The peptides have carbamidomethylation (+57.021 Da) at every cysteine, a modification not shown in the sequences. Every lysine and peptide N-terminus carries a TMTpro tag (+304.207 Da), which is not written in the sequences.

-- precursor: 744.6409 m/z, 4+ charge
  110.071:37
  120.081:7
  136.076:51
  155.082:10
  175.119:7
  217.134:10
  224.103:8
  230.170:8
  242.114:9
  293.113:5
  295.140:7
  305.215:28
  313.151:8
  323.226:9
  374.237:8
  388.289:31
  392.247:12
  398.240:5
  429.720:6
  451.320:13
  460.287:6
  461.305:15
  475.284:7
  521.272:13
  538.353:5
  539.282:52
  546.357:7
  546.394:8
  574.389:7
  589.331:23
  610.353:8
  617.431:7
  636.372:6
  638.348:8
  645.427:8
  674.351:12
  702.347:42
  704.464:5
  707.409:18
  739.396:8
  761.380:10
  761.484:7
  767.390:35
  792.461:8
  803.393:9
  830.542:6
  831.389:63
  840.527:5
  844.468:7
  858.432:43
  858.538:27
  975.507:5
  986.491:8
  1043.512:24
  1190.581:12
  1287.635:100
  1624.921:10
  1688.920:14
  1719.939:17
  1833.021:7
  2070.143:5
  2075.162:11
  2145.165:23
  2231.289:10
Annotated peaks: 175.119 [y1 +R], 460.287 [y4 +LAT], 589.331 [y5 +E], 761.380 [y7 +GD], 858.432 [y8 +P], 429.720 [y8 2+], 986.491 [y10 +GA], 1043.512 [y11 +G], 1190.581 [y12 +F], 1287.635 [y13 +P], 1719.939 [y14 +K], 1833.021 [y15 +L], 2145.165 [y19], 392.247 [b1 +S], 539.282 [b2 +M(ox)], 702.347 [b3 +Y], 831.389 [b4 +E], 1688.920 [b10], 475.284 [b2-CH4SO], 521.272 [b2-H2O], 638.348 [b3-CH4SO], 767.390 [b4-CH4SO], 1624.921 [b10-CH4SO], 674.351 [a3], 803.393 [a4], 155.082 [int. PG], 224.103 [int. PGS-H2O], 242.114 [int. PGS], 293.113 [int. YE], 313.151 [int. PGSA], 546.394 [int. LK], 617.431 [int. ALK], 704.464 [int. SALK], 858.538 [int. PGSALK], 120.081 [immonium F], 136.076 [immonium Y], 305.215 [cleaved tag]
Plausible peptides:
* SM(ox)YEPGSALKPFGGAPGDELATR	99%
Modifications: oxidation on M2; Theoretical neutral mass: 2974.5356 Da; Mass error: -0.4 ppm; Bonds covered: 15 of 22; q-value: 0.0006; Taxon: Rattus norvegicus; Termini: one end was not made by the enzyme; Order not fixed by the main ion series: P5-A8, G14-A15, G17-D18, L20-T22

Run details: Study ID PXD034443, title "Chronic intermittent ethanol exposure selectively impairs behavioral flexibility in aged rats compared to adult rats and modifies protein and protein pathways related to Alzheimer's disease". Derived from Rattus norvegicus. Sample conditions: material: hippocampus; time: young adult (8 weeks old at start); tmt mix: ethanol gavage and water gavage rats; fraction: 3. The proteins underwent trypsin digestion. Source instrument: Q Exactive HF.